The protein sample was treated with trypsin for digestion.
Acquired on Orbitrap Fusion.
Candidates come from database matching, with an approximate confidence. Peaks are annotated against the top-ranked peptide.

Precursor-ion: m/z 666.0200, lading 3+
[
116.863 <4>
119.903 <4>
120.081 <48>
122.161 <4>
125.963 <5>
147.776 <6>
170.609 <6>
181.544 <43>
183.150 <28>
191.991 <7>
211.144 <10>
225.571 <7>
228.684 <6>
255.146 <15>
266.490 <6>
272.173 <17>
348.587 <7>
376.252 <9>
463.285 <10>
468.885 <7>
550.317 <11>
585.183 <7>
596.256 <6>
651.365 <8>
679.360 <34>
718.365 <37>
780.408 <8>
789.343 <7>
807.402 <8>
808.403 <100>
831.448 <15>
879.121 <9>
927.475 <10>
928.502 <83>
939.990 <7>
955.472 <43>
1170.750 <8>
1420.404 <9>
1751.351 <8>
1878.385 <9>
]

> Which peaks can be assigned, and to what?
[(120.08, "F immonium"), (183.15, "int IP-CO"), (211.14, "int IP"), (255.15, "y2-NH3"), (272.17, "y2"), (376.25, "b1"), (463.29, "b2"), (550.32, "b3"), (651.37, "a4"), (679.36, "b4"), (718.37, "y6"), (780.41, "a5"), (808.40, "b5"), (831.45, "y7"), (927.48, "a6"), (928.50, "y8"), (955.47, "b6")]

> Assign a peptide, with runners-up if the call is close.
1. [+304.2071]-ASSEEFIPIFANNPR [almost certain, 99%]

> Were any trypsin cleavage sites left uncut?
Count: 0.

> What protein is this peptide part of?
Vacuolar protein sorting-associated protein 11 homolog (Vps11, Q91W86), residues 588 to 602.

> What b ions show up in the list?
b1, b2, b3, b4, b5 and b6.